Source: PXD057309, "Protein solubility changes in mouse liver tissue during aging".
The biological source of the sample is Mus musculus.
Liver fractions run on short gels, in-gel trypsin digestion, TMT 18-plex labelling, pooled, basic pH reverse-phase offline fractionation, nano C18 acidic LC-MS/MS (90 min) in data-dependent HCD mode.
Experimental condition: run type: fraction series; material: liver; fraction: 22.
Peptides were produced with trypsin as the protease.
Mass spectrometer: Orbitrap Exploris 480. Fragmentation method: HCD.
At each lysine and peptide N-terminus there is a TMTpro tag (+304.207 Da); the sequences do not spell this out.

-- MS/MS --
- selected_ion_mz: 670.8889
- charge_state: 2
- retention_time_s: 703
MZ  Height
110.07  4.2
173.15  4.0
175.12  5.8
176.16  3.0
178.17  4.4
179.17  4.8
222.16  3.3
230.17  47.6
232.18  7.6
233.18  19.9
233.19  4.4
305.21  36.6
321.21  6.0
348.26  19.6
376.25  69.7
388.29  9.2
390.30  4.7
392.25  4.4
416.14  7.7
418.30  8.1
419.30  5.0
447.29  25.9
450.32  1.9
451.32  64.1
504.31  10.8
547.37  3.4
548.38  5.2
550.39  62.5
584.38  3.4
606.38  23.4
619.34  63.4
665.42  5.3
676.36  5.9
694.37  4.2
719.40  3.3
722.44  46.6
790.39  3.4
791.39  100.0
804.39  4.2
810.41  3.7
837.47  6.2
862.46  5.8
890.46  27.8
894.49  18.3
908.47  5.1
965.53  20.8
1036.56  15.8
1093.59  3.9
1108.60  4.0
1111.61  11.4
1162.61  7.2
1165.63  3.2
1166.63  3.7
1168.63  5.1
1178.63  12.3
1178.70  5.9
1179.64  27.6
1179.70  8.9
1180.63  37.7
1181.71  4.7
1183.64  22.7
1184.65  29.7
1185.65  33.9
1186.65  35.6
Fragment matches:
y1+ +K 451.32
y2+ +V 550.39
y3+ +D 665.42
y4+ +G 722.44
y5+ +D 837.47
y6+ +G 894.49
y7+ +A 965.53
b1+ +A 376.25
b2+ +A 447.29
b3+ +G 504.31
b4+ +D 619.34
b5+ +G 676.36
b6+ +D 791.39
b7+ +V 890.46
a1+ 348.26
a2+ 419.30
a7+ 862.46
intact tag 305.21
Likeliest peptide: AAGDGDVK 0.99
Modified residues: only the fixed ones | Elemental formula: C45[13C]14H99N11[15N]4O19 | Intensity explained: 55% | Protein: Membrane-associated progesterone receptor component 2 (Pgrmc2, Q80UU9) | Residues: 2-9 | Taxon: Mus musculus | Residues whose order the peaks leave open: none